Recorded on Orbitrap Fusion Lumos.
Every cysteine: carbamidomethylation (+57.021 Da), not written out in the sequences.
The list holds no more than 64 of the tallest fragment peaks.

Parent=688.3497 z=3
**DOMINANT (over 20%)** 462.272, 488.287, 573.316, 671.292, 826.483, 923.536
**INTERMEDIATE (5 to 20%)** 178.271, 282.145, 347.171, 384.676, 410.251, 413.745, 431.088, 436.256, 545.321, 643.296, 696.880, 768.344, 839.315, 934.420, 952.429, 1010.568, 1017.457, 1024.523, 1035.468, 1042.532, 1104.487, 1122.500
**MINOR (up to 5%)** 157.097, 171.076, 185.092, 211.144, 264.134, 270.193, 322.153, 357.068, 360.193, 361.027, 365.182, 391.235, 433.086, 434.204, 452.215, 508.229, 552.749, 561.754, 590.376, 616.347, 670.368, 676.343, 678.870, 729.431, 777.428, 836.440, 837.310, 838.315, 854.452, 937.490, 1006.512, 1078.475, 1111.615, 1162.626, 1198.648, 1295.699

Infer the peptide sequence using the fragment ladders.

Precursor m/z 688.3497 at 3+ works out to 2062.027 Da neutral mass.

The y-ion series, read from the C-terminus, with a start of 19.018 (water plus a proton):
y(n) 391.235: +372.217 = unidentified residues
y(n) 488.287: +97.052 = P
y(n) 616.347: +128.060 = Q
y(n) 729.431: +113.084 = L/I
y(n) 826.483: +97.052 = P
y(n) 923.536: +97.053 = P
y(n) 1010.568: +87.032 = S
y(n) 1111.615: +101.047 = T
y(n) 1198.648: +87.033 = S
y(n) 1295.699: +97.051 = P
The gap from the last y ion to the whole peptide (MH+) is 767.34, which corresponds to unidentified residues

The b-ion series, read from the N-terminus, with a start of 1.007 (one proton):
b2 270.193: +269.186 = a gap (could be L/I + R, in either order)
b(n) 508.229: +238.036 = unidentified residues
b(n) 671.292: +163.063 = Y
b(n) 768.344: +97.052 = P
b(n) 952.429: +184.085 = a gap (could be P + S, in either order)

These singly charged ions give only part of the sequence: <gap 269.186><gap 238.036>YPPSTSPPLQP<gap 372.217>. Leu and Ile weigh the same, so both are written L.

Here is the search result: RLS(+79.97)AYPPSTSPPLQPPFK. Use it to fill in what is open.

269.186: RL, 269.185 by calculation
238.036: S(+79.97)A, 238.035 by calculation
372.217: PFK, 372.216 by calculation
The whole peptide comes to 2062.029 Da, against 2062.027 measured.

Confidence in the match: confident, 99%
Explained peaks: internal PS-CO (157.097); internal PS (185.092); internal PL (211.144); internal PPS-H2O (264.134); b2+ (270.193); internal PPS (282.145); b6++ (384.676); y3+ (391.235); b4-H3PO4+ (410.251); y7++ (413.745); internal PPLQ (436.256); y8++ (462.272); y4+ (488.287); b4+ (508.229); b10-H2O++ (561.754); b5-H3PO4+ (573.316); y5+ (616.347); a5+ (643.296); b6-H3PO4+ (670.368); b5+ (671.292); y13++ (696.880); y6+ (729.431); b6+ (768.344); y7+ (826.483); b16-H3PO4++ (836.440); b8-H3PO4+ (854.452); y8+ (923.536); b8-H2O+ (934.420); b8+ (952.429); y9+ (1010.568); b9-H2O+ (1035.468); b10-H3PO4+ (1042.532); y10+ (1111.615); b10-H2O+ (1122.500); y11+ (1198.648); y12+ (1295.699)